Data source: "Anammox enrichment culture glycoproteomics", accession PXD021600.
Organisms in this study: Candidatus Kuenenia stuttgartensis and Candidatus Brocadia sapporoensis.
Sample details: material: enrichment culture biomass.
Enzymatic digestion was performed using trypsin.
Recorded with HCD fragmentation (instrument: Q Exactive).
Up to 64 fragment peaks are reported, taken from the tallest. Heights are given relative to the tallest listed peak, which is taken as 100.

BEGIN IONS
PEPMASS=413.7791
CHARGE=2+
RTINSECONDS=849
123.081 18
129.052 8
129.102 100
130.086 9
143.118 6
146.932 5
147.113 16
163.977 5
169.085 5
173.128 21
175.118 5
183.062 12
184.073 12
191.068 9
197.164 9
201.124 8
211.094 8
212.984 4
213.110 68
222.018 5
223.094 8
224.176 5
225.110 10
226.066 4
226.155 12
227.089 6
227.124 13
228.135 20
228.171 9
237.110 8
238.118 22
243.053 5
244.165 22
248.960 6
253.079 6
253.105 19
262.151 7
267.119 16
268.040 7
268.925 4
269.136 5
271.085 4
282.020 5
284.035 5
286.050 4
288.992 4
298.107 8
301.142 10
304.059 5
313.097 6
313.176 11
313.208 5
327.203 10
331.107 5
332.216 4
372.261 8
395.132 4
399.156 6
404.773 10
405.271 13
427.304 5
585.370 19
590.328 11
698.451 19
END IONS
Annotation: 147.113 [y1+]; 244.165 [y2+]; 372.261 [y3+]; 585.370 [y5+]; 698.451 [y6+]; 129.102 [y1-H2O+]; 130.086 [y1-NH3+]; 226.155 [y2-H2O+]; 224.176 [b2-H2O+]; 332.216 [b6-NH3++]; 404.773 [precursor-H2O++]; 405.271 [precursor-NH3++]
Suggested sequence: KLNVKPK
Match confidence: 80%
Neutral mass: 825.544 Da